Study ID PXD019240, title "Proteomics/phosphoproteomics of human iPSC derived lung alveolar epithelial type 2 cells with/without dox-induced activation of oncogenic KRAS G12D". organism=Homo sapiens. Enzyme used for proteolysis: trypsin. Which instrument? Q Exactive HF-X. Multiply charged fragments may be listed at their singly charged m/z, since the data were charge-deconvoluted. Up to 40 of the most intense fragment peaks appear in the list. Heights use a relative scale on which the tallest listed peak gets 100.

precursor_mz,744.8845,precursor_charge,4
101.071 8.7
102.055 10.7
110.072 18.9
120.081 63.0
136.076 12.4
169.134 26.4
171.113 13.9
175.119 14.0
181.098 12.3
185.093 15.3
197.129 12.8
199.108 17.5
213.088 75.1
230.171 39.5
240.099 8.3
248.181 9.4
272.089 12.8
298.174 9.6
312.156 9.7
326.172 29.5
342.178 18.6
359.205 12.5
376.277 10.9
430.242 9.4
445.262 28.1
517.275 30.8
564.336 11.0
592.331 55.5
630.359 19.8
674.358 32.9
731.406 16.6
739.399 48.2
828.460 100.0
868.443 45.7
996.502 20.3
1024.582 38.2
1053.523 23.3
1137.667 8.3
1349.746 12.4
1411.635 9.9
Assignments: immonium Q = 101.071 | immonium E = 102.055 | immonium F = 120.081 | internal VP-28 = 169.134 | internal PT-28 = 171.113 | y1 = 175.119 | internal PT-18 = 181.098 | internal PS = 185.093 | internal VP = 197.129 | internal PT = 199.108 | internal PD = 213.088 | cleaved tag = 230.171 | internal VPT = 298.174 | internal VPD = 312.156 | internal PDL = 326.172 | y3-17 = 342.178 | y3 = 359.205 | y4 = 430.242 | b2 = 445.262 | y5 = 517.275 | a3 = 564.336 | b3 = 592.331 | y6 = 630.359 | y7 = 731.406 | b4 = 739.399 | y8 = 828.460 | b5 = 868.443 | b6 = 996.502 | y10 = 1024.582 | b7 = 1053.523 | y11 = 1137.667 | y13 = 1349.746 | b11-18 = 1411.635
Potential peptides:
1. [+229.1629]-SQFFEQGSSDSVVPDLPVPTISAPSR 0.99
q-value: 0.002; From protein: LIM domain only protein 7 (LMO7, Q8WWI1); Position in protein: 1197-1222; Species: Homo sapiens; Precursor neutral mass: 2975.509 Da